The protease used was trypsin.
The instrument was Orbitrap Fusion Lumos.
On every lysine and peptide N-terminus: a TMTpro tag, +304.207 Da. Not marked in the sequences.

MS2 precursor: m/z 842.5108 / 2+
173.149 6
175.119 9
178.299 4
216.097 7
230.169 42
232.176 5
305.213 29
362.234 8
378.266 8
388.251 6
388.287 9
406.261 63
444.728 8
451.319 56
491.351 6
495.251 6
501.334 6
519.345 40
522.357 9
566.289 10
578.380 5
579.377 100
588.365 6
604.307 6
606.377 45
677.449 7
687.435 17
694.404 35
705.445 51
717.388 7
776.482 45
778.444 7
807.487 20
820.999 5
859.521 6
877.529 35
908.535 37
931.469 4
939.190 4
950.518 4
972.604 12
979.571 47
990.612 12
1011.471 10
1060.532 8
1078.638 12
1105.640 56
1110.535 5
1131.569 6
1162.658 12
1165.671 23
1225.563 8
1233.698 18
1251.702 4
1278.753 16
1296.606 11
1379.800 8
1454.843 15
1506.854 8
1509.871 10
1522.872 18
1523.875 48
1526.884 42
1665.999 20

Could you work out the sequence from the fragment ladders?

A neutral mass of 1683.007 Da follows from the precursor at m/z 842.5108 with charge 2+.

y ions read from the C-terminal end; the starting point is water plus a proton (19.018):
y1 451.319: +432.301 = K(+304.21)
y2 522.357: +71.038 = A
y3 579.377: +57.020 = G
y4 694.404: +115.027 = D
y5 807.487: +113.083 = L/I
y6 908.535: +101.048 = T
y7 979.571: +71.036 = A
y8 1078.638: +99.067 = V
y9 1165.671: +87.033 = S
y10 1278.753: +113.082 = L/I
What is left from the last y ion to MH+: 405.26 = T with the terminal +304.21

b ladder, read from the N-terminal end, beginning with a proton (1.007):
b1 406.261: +405.254 = T with the terminal +304.21
b2 519.345: +113.084 = L/I
b3 606.377: +87.032 = S
b4 705.445: +99.068 = V
b5 776.482: +71.037 = A
b6 877.529: +101.047 = T
b7 990.612: +113.083 = L/I
b8 1105.640: +115.028 = D
b9 1162.658: +57.018 = G
b10 1233.698: +71.040 = A
From the last b ion up to MH+ less water: 432.31 = K(+304.21)

Assigned peptide TISVATLDGAK, theoretical mass 1683.006 Da. Caveat: nothing in these steps tells L from I.

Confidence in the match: very high, 99%
Fragment assignments:
m/z 305.213: tag ion
m/z 378.266: a1
m/z 406.261: b1
m/z 451.319: y1
m/z 491.351: a2
m/z 501.334: b2-H2O
m/z 519.345: b2
m/z 522.357: y2
m/z 578.380: a3
m/z 579.377: y3
m/z 588.365: b3-H2O
m/z 606.377: b3
m/z 677.449: a4
m/z 687.435: b4-H2O
m/z 694.404: y4
m/z 705.445: b4
m/z 776.482: b5
m/z 807.487: y5
m/z 859.521: b6-H2O
m/z 877.529: b6
m/z 908.535: y6
m/z 972.604: b7-H2O
m/z 979.571: y7
m/z 990.612: b7
m/z 1078.638: y8
m/z 1105.640: b8
m/z 1162.658: b9
m/z 1165.671: y9
m/z 1233.698: b10
m/z 1278.753: y10